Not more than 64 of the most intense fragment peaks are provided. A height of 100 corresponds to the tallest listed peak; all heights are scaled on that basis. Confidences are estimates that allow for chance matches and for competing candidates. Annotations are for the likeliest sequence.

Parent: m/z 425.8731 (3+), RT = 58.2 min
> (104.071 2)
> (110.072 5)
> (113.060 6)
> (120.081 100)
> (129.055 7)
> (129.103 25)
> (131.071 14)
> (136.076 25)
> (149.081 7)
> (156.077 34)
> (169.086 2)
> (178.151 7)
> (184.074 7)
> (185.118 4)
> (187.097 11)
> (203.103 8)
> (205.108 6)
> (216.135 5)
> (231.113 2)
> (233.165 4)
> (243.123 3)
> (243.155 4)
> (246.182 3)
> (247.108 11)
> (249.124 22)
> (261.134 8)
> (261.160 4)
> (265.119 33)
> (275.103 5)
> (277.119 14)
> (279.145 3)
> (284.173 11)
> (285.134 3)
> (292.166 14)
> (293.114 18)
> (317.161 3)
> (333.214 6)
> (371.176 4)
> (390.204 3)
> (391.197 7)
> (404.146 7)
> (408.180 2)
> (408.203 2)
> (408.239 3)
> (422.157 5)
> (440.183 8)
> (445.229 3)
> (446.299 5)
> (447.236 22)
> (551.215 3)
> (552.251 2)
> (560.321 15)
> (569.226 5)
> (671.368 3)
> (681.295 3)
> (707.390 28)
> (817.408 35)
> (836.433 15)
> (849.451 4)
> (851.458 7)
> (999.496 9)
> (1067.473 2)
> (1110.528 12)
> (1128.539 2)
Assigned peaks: 110.072 imm H; 120.081 imm F; 136.076 imm Y; 156.077 y1; 233.165 int FI-CO; 249.124 a2; 261.160 int FI; 265.119 int EY-CO; 275.103 int EY-H2O; 277.119 b2; 284.173 y2; 292.166 int YK; 293.114 int EY; 390.204 int EFI; 404.146 int EYE-H2O; 422.157 int EYE; 440.183 b3; 447.236 y3; 551.215 b4-H2O; 560.321 y4; 569.226 b4; 707.390 y5; 836.433 y6; 999.496 y7; 1110.528 y8-H2O; 1128.539 y8
Ranked matches: {"FEYEFIYKH": "99%"}
PTMs: none; Molecular formula: C64H82N12O16; Calculated monoisotopic mass: 1274.5972 Da; Precursor mass error: +0.2 ppm; Bonds covered: 8 of 8; Species: Homo sapiens; Stretches of unproven order: none

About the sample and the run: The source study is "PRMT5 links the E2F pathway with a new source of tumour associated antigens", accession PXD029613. Sampled organism(s): Homo sapiens. Peptides analyzed as is, no protease digest. Mass spectrometer: Orbitrap Fusion Lumos.